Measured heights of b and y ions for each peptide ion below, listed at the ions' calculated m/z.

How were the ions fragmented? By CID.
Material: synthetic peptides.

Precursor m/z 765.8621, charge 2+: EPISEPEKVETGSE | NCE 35
(235.092 3.0) "y2"
(292.114 5.0) "y3"
(375.187 6.0) "y7 2+"
(393.162 12.0) "y4"
(427.219 2.0) "b4"
(455.729 2.0) "b8 2+"
(488.235 5.0) "y9 2+"
(505.264 4.0) "b9 2+"
(522.204 8.0) "y5"
(552.756 1.0) "y10 2+"
(556.261 11.0) "b5"
(569.785 2.0) "b10 2+"
(596.272 3.0) "y11 2+"
(620.309 5.0) "b11 2+"
(621.273 4.0) "y6"
(648.820 2.0) "b12 2+"
(653.314 7.0) "b6"
(692.336 14.0) "b13 2+"
(701.341 24.0) "y13 2+"
(749.368 18.0) "y7"
(782.357 4.0) "b7"
(910.452 3.0) "b8"
(975.463 100.0) "y9"
(1009.520 5.0) "b9"
(1104.505 6.0) "y10"
(1138.563 11.0) "b10"
(1191.538 13.0) "y11"
(1239.610 2.0) "b11"
(1296.632 3.0) "b12"
(1383.664 2.0) "b13"